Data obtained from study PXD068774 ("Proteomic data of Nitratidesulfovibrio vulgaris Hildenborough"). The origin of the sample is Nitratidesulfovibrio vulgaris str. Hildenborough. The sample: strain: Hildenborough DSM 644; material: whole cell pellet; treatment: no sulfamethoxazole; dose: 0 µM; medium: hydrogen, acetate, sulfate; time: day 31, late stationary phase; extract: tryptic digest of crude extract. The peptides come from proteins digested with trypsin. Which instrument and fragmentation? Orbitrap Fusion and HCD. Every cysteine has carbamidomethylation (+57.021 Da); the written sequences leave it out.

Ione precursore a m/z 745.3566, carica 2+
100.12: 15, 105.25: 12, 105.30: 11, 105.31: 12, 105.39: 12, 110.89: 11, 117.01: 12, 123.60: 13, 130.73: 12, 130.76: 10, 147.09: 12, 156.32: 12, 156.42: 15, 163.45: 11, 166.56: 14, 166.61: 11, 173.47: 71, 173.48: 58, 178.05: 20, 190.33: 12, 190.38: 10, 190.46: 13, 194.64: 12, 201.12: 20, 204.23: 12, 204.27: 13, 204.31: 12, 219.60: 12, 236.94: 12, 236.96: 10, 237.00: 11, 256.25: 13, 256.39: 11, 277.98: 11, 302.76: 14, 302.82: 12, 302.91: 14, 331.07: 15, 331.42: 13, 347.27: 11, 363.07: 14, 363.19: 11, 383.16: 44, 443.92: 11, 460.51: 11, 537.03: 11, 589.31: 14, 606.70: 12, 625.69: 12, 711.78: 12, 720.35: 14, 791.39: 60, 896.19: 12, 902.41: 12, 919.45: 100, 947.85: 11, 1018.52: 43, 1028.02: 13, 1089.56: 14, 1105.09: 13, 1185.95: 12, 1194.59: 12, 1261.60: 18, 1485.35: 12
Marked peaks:
- y8, 919.45
- y7, 791.39
- b4-H2O, 383.16
- y9, 1018.52
- a2, 201.12
- y12, 1261.60
- y5, 589.31
- y10, 1089.56
- y6, 720.35
- y8-NH3, 902.41
Likeliest peptide: EVGDAVQAMQSQAR
Confidence in the match: very high, 99%
Monoisotopic mass: 1488.6991 Da
Precursor mass error: -0.3 ppm
Bonds covered: 7 of 13
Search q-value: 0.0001
Source protein: Methyl-accepting chemotaxis protein (DVU_0170, Q72FP3)
Residues: 428-441
Measured neutral mass: 1488.699 Da
Stretches of unproven order: E1-V2, G3-D4, Q10-R14